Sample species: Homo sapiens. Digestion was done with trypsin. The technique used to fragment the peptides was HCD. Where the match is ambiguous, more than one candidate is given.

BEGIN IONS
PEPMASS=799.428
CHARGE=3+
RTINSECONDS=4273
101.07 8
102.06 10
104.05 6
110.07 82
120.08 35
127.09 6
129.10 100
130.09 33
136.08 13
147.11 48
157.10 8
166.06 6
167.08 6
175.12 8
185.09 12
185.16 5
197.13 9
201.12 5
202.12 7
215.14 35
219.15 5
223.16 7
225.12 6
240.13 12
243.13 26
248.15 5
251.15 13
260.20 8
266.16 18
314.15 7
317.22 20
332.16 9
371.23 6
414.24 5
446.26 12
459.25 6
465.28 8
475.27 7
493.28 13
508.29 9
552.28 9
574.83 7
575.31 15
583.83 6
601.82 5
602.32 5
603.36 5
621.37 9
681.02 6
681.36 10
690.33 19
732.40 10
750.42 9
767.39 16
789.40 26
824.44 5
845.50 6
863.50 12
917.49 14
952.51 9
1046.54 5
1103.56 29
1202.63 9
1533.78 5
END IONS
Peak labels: {"y1": 147.11, "y2": 260.20, "y3": 317.22, "y4": 446.26, "y5": 575.31, "y6": 690.33, "y7": 789.40, "y8": 917.49, "y8++": 459.25, "y9": 1046.54, "y10": 1103.56, "y10++": 552.28, "y11": 1202.63, "y11++": 601.82, "y14": 1533.78, "y14++": 767.39, "y17++": 952.51, "y18+++": 681.02, "b2": 243.13, "b4": 493.28, "b5": 621.37, "b6": 750.42, "b7": 863.50, "y1-H2O": 129.10, "y1-NH3": 130.09, "b2-H2O": 225.12, "b4-H2O": 475.27, "b5-H2O": 603.36, "b6-H2O": 732.40, "b7-H2O": 845.50, "a1": 102.06, "a2": 215.14, "a4": 465.28, "int VG": 157.10, "int PS-H2O": 167.08, "int PS": 185.09, "int LH-CO": 223.16, "int LH": 251.15, "int HK": 266.16, "int PSF-H2O": 314.15, "int PSF": 332.16, "int KEL": 371.23, "int VGEK": 414.24, "int LHKE": 508.29, "H immonium": 110.07, "F immonium": 120.08, "y11++ isotope": 602.32, "y18+++ isotope": 681.36}
Candidate sequences:
  ELLHKELPSFVGEKVDEEGLK (0.99)
Share of listed intensity explained: 88%
From protein: Protein S100-A2 (S100A2, P29034)
Protein's organism: Homo sapiens
Precursor neutral mass: 2395.262 Da
Residues the ladder does not order: E1-L2, P8-F10